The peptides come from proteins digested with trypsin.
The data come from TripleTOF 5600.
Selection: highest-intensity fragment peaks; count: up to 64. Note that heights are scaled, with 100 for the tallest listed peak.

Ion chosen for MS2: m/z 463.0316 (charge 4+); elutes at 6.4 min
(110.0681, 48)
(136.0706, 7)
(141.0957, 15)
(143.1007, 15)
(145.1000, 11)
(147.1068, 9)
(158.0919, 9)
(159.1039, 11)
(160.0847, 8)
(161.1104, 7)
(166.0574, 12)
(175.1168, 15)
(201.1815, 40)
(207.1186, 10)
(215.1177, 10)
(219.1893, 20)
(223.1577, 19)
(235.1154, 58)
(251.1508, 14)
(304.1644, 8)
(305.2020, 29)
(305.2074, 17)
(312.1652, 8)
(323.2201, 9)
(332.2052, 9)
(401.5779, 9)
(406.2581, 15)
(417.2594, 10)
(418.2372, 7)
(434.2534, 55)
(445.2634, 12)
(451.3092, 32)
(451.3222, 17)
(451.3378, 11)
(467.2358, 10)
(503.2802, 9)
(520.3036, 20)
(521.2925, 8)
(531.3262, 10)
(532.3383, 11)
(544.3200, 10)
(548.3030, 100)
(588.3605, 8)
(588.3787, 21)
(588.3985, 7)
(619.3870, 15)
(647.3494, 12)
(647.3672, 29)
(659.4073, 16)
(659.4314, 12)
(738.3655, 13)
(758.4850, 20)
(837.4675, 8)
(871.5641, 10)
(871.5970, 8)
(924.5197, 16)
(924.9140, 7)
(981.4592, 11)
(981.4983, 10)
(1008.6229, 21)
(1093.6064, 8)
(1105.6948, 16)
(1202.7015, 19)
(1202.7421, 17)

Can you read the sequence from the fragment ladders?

Precursor m/z 463.0316, charge 4+, neutral mass 1848.097 Da.

y ladder, read from the C-terminal end, beginning with water plus a proton (19.018):
y1 451.3222: +432.3044 = K(+304.21)
y2 588.3787: +137.0565 = H
y3 659.4073: +71.0286 = A
y4 758.4850: +99.0777 = V
y5 871.5641: +113.0791 = L/I
y6 1008.6229: +137.0588 = H
y7 1105.6948: +97.0719 = P
y8 1202.7421: +97.0473 = P
Delta (MH+ - last y): 646.36 = an unassigned stretch

We read the b series from the N-terminus, starting from a proton (1.007):
b1 434.2534: +433.2461 = E with the terminal +304.21
b2 548.3030: +114.0496 = N
b3 647.3672: +99.0642 = V

The matching peptide is (itraq8)-ENVPPHLVAHK(itraq8); 1848.083 Da is its calculated mass. The mass differences alone cannot distinguish L from I.

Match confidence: 0.99
Labelled peaks: b2 548.3030 | b1 434.2534 | b3 647.3672 | y6 1008.6229 | y2 588.3787 | a2 520.3036 | y4 758.4850 | y8 1202.7421 | y1 451.3222 | y3 659.4073 | y7 1105.6948 | a1 406.2581 | y5 871.5641 | y8 3+ 401.5779